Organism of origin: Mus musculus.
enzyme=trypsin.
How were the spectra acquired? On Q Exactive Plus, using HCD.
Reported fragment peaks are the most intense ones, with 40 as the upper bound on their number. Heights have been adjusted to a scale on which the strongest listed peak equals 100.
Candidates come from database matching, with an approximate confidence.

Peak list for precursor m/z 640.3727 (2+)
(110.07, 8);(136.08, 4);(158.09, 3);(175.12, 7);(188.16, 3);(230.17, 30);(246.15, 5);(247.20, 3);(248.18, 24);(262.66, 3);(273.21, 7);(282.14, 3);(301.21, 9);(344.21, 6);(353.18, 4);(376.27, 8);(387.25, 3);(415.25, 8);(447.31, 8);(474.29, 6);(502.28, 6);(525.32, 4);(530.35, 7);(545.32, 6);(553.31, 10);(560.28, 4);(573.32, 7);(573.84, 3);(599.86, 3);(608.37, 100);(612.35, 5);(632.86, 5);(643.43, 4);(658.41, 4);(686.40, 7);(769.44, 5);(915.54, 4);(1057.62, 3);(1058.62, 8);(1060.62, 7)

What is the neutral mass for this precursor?
Taking the proton mass 1.00728 off the m/z and then multiplying by 2 gives 1278.731 Da.

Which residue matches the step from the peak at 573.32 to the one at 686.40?
A gap of 113.08 fits leucine or isoleucine (L/I), residue mass 113.08.

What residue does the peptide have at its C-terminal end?
Lysine, i.e. K.

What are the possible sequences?
1. [TMT6plex]-ASNALM[Oxidation]AK[TMT6plex] | 0.98

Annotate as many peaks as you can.
230.17: intact tag, 273.21: a1, 301.21: b1, 376.27: y1, 447.31: y2, 474.29: a3, 502.28: b3, 530.35: y3-CH4SO, 545.32: a4, 573.32: b4, 608.37: precursor-CH4SO^2, 643.43: y4-CH4SO, 658.41: a5, 686.40: b5, 769.44: b6-CH4SO, 915.54: y7-CH4SO

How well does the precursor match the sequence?
The theoretical m/z is 640.3759, which gives an error of -4.9 ppm.